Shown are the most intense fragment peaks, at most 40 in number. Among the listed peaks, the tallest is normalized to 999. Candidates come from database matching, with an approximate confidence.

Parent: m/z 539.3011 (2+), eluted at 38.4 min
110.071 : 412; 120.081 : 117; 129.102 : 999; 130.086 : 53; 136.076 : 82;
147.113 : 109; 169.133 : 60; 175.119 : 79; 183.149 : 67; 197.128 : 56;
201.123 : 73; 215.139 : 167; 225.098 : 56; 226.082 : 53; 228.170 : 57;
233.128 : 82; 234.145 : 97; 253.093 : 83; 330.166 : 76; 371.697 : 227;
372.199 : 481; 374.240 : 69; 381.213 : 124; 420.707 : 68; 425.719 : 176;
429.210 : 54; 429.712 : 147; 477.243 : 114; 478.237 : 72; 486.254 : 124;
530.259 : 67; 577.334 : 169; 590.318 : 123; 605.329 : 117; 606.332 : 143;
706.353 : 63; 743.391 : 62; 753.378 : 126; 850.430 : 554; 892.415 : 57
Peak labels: 129.10 (y1-H2O); 130.09 (y1-NH3); 136.08 (immonium Y); 147.11 (y1); 228.17 (b2); 330.17 (int. SEL); 374.24 (y4); 425.72 (y8++); 486.25 (y5-NH3); 590.32 (y6); 753.38 (y7); 850.43 (y8)
Top candidate: KVPYSELGGK - 99%
Chemical formula: C49H80N12O15
Calculated monoisotopic mass: 1076.5866 Da
Matched intensity: 43%
Backbone bonds with an ion: 5 of 9
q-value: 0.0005
Measured neutral mass: 1076.588 Da
Specificity: one end was not made by the enzyme
Order not fixed by the main ion series: K1-V2, S5-E6, L7-G9

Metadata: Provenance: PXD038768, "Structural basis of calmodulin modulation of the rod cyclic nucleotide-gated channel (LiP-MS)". The sample originates from Bos taurus. Enzyme: trypsin. How were the spectra acquired? On Orbitrap Exploris 480, using HCD.